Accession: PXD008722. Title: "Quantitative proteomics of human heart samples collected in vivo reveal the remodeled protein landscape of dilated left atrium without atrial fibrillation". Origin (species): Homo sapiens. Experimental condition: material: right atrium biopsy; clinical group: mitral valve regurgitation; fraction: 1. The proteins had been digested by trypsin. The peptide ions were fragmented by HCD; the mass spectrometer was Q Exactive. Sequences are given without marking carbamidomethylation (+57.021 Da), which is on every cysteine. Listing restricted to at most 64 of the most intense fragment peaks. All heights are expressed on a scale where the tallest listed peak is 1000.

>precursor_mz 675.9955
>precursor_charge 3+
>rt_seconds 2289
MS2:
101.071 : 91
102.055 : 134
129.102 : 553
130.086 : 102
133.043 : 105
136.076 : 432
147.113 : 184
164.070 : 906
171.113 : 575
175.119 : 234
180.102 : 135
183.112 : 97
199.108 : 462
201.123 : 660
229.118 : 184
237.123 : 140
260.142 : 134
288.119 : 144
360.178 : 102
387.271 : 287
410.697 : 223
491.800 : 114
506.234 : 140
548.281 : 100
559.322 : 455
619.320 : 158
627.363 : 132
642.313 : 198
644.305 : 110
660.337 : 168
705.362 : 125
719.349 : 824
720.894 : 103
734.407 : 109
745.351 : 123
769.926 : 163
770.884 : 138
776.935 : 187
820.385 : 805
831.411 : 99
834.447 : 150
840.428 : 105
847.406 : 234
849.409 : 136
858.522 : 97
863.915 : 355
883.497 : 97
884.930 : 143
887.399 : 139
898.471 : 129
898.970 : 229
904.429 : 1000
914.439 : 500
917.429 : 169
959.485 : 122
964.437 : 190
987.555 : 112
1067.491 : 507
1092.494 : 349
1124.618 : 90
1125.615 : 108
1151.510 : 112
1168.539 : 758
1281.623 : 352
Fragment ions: 101.071: Q immonium; 102.055: E immonium; 133.043: C(cam) immonium; 136.076: Y immonium; 171.113: a2; 175.119: y1; 199.108: b2; 260.142: int. MK; 288.119: int. TGE; 360.178: y6^2; 387.271: y3; 559.322: y5; 642.313: y17^3; 644.305: int. PTGEMK; 705.362: y12^2; 719.349: y6; 745.351: b7; 770.884: y13^2; 840.428: b8-H2O; 847.406: y7; 863.915: y15^2; 887.399: y8-NH3; 904.429: y8; 914.439: y16^2; 917.429: b17-H2O^2; 959.485: b9; 1067.491: y9; 1151.510: y10-NH3; 1168.539: y10; 1281.623: y11
Proposed sequence: TPTGEMKITYGQCGDVLR
Confidence: confident
Mods: only the fixed ones
Molecular formula: C85H140N24O29S2
Intensity explained: 55%
Backbone bonds with an ion: 14 of 17
From protein: Myosin light chain 4 (MYL4, P12829)
Position in protein: 66-83
Taxon: Homo sapiens
Neutral mass: 2024.965 Da